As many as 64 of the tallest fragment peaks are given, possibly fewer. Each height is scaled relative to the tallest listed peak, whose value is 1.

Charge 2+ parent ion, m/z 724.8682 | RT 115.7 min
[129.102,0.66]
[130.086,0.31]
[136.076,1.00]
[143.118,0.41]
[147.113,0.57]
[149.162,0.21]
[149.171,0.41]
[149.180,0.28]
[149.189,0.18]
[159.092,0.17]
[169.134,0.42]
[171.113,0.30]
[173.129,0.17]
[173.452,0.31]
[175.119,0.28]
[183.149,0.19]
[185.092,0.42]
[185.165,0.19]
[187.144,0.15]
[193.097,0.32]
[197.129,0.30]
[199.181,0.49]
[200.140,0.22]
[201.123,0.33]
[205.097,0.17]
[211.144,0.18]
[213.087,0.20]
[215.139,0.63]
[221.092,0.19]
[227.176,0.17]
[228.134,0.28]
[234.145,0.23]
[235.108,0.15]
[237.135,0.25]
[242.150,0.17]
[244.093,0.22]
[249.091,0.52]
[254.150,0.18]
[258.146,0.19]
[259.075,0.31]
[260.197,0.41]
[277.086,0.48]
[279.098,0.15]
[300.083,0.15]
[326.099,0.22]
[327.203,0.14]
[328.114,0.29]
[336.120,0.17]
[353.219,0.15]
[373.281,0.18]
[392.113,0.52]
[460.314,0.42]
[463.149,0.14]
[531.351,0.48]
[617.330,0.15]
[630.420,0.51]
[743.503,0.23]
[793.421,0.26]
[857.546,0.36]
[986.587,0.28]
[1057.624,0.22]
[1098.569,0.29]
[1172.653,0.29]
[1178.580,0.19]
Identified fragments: 147.11 = y1 +K | 260.20 = y2 +L | 373.28 = y3 +L | 460.31 = y4 +S | 531.35 = y5 +A | 630.42 = y6 +V | 743.50 = y7 +I | 857.55 = y8 +N | 986.59 = y9 +E | 1057.62 = y10 +A | 1172.65 = y11 +D | 277.09 = b2 +M(+15.99)E | 392.11 = b3 +D | 463.15 = b4 +A | 129.10 = y1-H2O | 130.09 = y1-NH3 | 213.09 = b2-CH4SO | 259.08 = b2-H2O | 328.11 = b3-CH4SO | 249.09 = a2 | 258.15 = int(VAS) | 327.20 = int(NIV)
Assignment: M(+15.99)EDAENIVASLLK (confidence 0.99)
Modified residues: oxidation on M1; Elemental formula: C61H105N15O23S; Theoretical neutral mass: 1447.7228 Da; Measured neutral mass: 1447.722 Da

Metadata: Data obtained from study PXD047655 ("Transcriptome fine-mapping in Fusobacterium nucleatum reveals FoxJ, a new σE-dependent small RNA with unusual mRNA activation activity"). This one is from Fusobacterium nucleatum subsp. nucleatum ATCC 23726. Recorded for this sample: strain: ATCC 23726; material: cells; genome: NZ_CP028109.1. The sample was digested using trypsin. Mass spectrometer Orbitrap Fusion, fragmentation HCD.